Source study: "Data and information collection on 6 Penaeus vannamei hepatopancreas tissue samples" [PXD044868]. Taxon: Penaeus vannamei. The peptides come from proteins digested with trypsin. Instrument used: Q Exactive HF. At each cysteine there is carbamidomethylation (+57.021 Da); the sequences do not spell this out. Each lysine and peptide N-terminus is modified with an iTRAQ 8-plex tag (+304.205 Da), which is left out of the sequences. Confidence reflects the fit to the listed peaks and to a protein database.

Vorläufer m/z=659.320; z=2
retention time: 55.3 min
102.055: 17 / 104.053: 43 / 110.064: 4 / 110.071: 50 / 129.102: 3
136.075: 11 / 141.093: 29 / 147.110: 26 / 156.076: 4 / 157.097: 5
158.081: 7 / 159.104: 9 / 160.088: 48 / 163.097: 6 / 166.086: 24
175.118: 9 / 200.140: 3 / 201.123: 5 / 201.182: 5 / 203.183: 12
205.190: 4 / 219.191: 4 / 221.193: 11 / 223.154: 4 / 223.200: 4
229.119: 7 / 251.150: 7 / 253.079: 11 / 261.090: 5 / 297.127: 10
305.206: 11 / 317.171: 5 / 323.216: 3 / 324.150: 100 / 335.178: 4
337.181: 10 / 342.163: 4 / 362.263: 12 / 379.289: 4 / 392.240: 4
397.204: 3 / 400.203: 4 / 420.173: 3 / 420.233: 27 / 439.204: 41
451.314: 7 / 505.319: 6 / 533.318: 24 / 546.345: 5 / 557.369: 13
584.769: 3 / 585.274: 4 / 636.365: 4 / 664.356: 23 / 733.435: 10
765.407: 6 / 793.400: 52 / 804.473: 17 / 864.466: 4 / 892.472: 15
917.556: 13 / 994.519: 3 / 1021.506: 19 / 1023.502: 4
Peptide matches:
1. DIMEVEMF: high
Monoisotopic mass: 1316.6299 Da; Share of listed intensity explained: 33%; Backbone bonds with an ion: 7 of 7; Precursor neutral mass: 1316.625 Da; Specificity: one end was not made by the enzyme; Order not fixed by the main ion series: none
Fragment matches:
immonium E	102.055
immonium M	104.053
y1	166.086
y2	297.127
a1	392.240
b1	420.233
a2	505.319
b2	533.318
a3	636.365
b3	664.356
a4	765.407
b4	793.400
a5	864.466
b5	892.472
b6	1021.506